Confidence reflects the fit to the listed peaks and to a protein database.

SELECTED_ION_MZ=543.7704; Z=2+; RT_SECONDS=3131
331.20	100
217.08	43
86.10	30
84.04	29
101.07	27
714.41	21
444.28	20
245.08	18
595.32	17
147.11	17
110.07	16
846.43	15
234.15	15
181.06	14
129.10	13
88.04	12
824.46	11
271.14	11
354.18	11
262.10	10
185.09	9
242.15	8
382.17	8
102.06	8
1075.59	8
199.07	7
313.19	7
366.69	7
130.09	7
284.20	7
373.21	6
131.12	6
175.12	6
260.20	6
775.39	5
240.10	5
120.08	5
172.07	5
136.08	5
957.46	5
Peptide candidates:
1. DEQGNVLPSK [high, 90%]
Mods: none; Molecular formula: C45H75N13O18; Theoretical neutral mass: 1085.5353 Da; Matched intensity: 70%; Precursor neutral mass: 1085.526 Da
Fragment matches: 331.20 is y3, 217.08 is a2, 86.10 is Imm-L/I, 84.04 is Imm-E-H2O, 101.07 is Imm-Q, 714.41 is y7, 444.28 is y4, 245.08 is b2, 147.11 is y1, 234.15 is y2, 129.10 is y1-H2O, 88.04 is a1, 824.46 is y8-H2O, 271.14 is int. GNV, 185.09 is int. PS, 102.06 is Imm-E, 313.19 is y3-H2O, 130.09 is y1-NH3, 172.07 is int. GN

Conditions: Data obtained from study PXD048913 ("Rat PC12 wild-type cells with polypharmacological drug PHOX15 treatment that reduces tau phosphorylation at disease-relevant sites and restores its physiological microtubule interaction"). Origin (species): Rattus norvegicus. Peptides were produced with trypsin as the protease. The peptides were measured on Q Exactive.